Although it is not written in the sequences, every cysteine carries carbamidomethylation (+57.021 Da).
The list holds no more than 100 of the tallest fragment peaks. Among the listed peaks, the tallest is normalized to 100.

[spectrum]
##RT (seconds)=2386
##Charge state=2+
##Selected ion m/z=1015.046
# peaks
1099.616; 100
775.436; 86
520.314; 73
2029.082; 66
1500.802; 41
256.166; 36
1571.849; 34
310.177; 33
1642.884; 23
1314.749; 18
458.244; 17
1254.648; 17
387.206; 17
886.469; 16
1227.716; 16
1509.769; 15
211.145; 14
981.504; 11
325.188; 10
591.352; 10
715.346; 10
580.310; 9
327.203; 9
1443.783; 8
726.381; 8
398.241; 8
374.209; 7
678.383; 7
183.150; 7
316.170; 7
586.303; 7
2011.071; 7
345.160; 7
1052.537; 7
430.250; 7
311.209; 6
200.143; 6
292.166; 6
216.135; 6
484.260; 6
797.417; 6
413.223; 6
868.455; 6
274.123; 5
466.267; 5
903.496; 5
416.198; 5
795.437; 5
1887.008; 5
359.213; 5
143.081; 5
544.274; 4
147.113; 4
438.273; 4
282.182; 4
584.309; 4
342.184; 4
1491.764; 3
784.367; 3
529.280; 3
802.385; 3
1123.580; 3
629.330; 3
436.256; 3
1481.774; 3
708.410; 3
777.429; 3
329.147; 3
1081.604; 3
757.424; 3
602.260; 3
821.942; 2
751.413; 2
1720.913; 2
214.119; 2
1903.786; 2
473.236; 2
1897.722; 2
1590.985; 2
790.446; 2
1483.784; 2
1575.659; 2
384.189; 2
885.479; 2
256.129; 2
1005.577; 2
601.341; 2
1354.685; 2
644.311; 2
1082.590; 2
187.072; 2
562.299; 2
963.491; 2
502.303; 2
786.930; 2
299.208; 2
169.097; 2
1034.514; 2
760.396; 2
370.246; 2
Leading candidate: AALMAAGESKPVQPSAPIYK
Match probability: 99%
Elemental formula: C91H149N23O27S
Calculated mass: 2028.0714 Da
Intensity explained: 83%
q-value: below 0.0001
Protein: Probable endolytic peptidoglycan transglycosylase RlpA (rlpA, A0A0B7H2L3)
Neutral mass: 2028.077 Da
Order taken from the database: P11-V12, P17-I18
Peak labels: 147.113 is y1 | 310.177 is y2 | 520.314 is y4 | 591.352 is y5 | 678.383 is y6 | 775.436 is y7 | 903.496 is y8 | 1099.616 is y10 | 1227.716 is y11 | 1314.749 is y12 | 1443.783 is y13 | 1500.802 is y14 | 1571.849 is y15 | 1642.884 is y16 | 821.942 is y16^2+ | 1887.008 is y18 | 143.081 is b2 | 256.166 is b3 | 387.206 is b4 | 458.244 is b5 | 529.280 is b6 | 586.303 is b7 | 715.346 is b8 | 802.385 is b9 | 1254.648 is b13 | 1509.769 is b16 | 292.166 is y2-H2O | 502.303 is y4-H2O | 757.424 is y7-H2O | 885.479 is y8-H2O | 886.469 is y8-NH3 | 1081.604 is y10-H2O | 1082.590 is y10-NH3 | 1483.784 is y14-NH3 | 777.429 is y15-H2O^2+ | 784.367 is b9-H2O | 1491.764 is b16-H2O | 359.213 is a4 | 430.250 is a5 | 1481.774 is a16 | 2029.082 is precursor | 169.097 is int. AP | 183.150 is int. PI-CO | 187.072 is int. GE | 211.145 is int. PI | 216.135 is int. SK | 256.129 is int. PSA | 274.123 is int. MAA | 282.182 is int. API | 316.170 is int. ALM | 325.188 is int. PVQ | 329.147 is int. AAGE | 374.209 is int. PIY | 384.189 is int. QPSA | 466.267 is int. PSAPI | 580.310 is int. PVQPSA | 629.330 is int. PSAPIY

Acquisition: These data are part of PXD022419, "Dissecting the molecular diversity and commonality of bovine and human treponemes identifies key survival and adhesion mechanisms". Recorded for this sample: organism: Treponema phagedenis; material: cell pellet. Cleavage enzyme: trypsin. Analysis was carried out on Q Exactive.